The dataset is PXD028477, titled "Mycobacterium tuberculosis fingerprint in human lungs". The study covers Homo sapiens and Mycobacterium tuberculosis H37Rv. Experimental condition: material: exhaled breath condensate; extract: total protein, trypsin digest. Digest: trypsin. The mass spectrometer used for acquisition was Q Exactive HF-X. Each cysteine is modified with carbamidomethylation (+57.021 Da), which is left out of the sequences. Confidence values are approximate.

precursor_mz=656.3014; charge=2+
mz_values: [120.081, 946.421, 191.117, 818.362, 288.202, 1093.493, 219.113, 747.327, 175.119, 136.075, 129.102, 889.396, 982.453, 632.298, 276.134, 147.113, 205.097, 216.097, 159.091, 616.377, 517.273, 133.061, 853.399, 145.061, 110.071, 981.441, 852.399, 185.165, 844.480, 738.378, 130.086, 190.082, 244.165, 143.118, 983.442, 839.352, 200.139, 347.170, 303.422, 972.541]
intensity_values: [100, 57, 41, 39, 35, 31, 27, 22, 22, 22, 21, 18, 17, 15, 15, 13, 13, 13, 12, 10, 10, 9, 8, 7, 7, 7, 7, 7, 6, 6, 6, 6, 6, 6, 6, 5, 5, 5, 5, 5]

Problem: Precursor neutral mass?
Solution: By the relation M = (m/z − 1.00728) × 2, M is 1310.588 Da.

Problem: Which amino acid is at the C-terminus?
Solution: Arginine, i.e. R.

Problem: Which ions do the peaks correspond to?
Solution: 175.119 (y1 +R); 288.202 (y2 +L); 517.273 (y4 +ND); 632.298 (y5 +D); 747.327 (y6 +D); 818.362 (y7 +A); 889.396 (y8 +A); 946.421 (y9 +G); 1093.493 (y10 +F); 219.113 (b2 +AF); 191.117 (a2); 205.097 (internal FG); 276.134 (internal FGA); 347.170 (internal FGAA); 120.081 (F immonium)

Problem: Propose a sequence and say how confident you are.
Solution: AFFGAADDNDLR (confidence 0.99)

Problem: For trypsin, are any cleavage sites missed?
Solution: Missed cleavages: none.